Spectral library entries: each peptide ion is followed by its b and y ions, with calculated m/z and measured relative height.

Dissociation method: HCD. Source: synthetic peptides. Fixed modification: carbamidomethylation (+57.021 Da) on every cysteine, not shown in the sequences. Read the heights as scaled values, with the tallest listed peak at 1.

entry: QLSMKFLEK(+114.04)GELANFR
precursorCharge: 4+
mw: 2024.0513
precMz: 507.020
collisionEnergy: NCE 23
masses: [175.119, 218.619, 242.150, 254.137, 310.679, 322.187, 436.230, 469.243, 479.921, 506.938, 507.267, 522.619, 524.780, 530.617, 566.299, 589.302, 595.310, 620.352, 633.005, 645.844, 703.361, 719.378, 749.394, 783.425, 806.416]
heights: [0.01, 0.01, 0.03, 0.03, 0.05, 0.05, 0.28, 0.01, 0.02, 0.10, 1.00, 0.02, 0.08, 0.01, 0.02, 0.11, 0.22, 0.12, 0.03, 0.05, 0.02, 0.04, 0.02, 0.01, 0.04]
annotation: ["y1", "y3 2+", "b2", "y4 2+", "y5 2+", "y2", "y3", "b11 3+", "y11 3+", "b12 3+", "y4", "y12 3+", "y8 2+", "b13 3+", "y13 3+", "y9 2+", "y14 3+", "y5", "y15 3+", "y10 2+", "b11 2+", "y11 2+", "y6", "y12 2+", "y7"]

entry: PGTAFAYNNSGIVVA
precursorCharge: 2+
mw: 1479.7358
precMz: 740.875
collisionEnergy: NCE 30
masses: [155.081, 189.123, 256.129, 288.192, 327.166, 474.235, 545.272, 708.335, 822.378, 936.421, 1023.453, 1080.474, 1193.559, 1292.627]
heights: [0.04, 1.00, 0.11, 0.11, 0.15, 0.28, 0.38, 0.33, 0.17, 0.10, 0.10, 0.62, 0.76, 0.34]
annotation: ["b2", "y2", "b3", "y3", "b4", "b5", "b6", "b7", "b8", "b9", "b10", "b11", "b12", "b13"]

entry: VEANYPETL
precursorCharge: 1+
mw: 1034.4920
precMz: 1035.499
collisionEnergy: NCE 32
masses: [132.102, 229.118, 233.150, 300.155, 362.192, 414.198, 459.245, 577.262, 622.308, 674.314, 904.405]
heights: [0.04, 0.30, 0.20, 0.17, 0.04, 0.27, 1.00, 0.33, 0.21, 0.02, 0.01]
annotation: ["y1", "b2", "y2", "b3", "y3", "b4", "y4", "b5", "y5", "b6", "b8"]

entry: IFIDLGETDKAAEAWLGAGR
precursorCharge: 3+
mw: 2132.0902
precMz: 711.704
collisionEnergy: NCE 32
masses: [175.119, 232.140, 261.160, 303.178, 330.185, 360.199, 374.244, 473.283, 489.271, 565.309, 622.823, 659.362, 673.347, 702.356, 730.399, 737.875, 766.379, 788.419, 822.921, 830.914, 859.442, 880.434, 930.479, 936.976, 1001.516, 1010.510, 1129.611, 1203.626, 1244.638, 1274.663, 1345.686, 1403.705, 1474.729, 1531.750, 1644.834]
heights: [0.05, 0.07, 0.82, 0.06, 0.01, 0.68, 0.04, 0.41, 0.21, 0.09, 0.04, 0.35, 0.12, 0.01, 0.31, 0.08, 0.52, 0.02, 0.54, 0.02, 0.25, 0.75, 0.37, 1.00, 0.40, 0.30, 0.11, 0.02, 0.09, 0.04, 0.09, 0.02, 0.05, 0.04, 0.01]
annotation: ["y1", "y2", "b2", "y3", "y6 2+", "y4", "b3", "y5", "b4", "y11 2+", "y12 2+", "y6", "y13 2+", "b13 2+", "y7", "b14 2+", "y15 2+", "b7", "y16 2+", "b15 2+", "y8", "y17 2+", "y9", "y18 2+", "y10", "y19 2+", "y11", "b11", "y12", "b12", "y13", "b13", "y14", "y15", "y16"]

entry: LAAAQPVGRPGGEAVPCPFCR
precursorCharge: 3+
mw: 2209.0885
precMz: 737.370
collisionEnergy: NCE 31
masses: [175.119, 185.128, 256.166, 327.203, 418.681, 455.261, 579.271, 739.301, 780.364, 829.898, 836.354, 878.424, 942.454, 977.972, 1006.460, 1013.491, 1049.010, 1346.598]
heights: [0.03, 0.16, 0.16, 0.06, 0.04, 0.03, 0.05, 0.01, 0.03, 0.03, 0.17, 1.00, 0.11, 0.10, 0.02, 0.10, 0.02, 0.03]
annotation: ["y1", "b2", "b3", "b4", "y6 2+", "b5", "y4", "y5", "y14 2+", "y15 2+", "y6", "y16 2+", "y17 2+", "y18 2+", "y8", "y19 2+", "y20 2+", "y12"]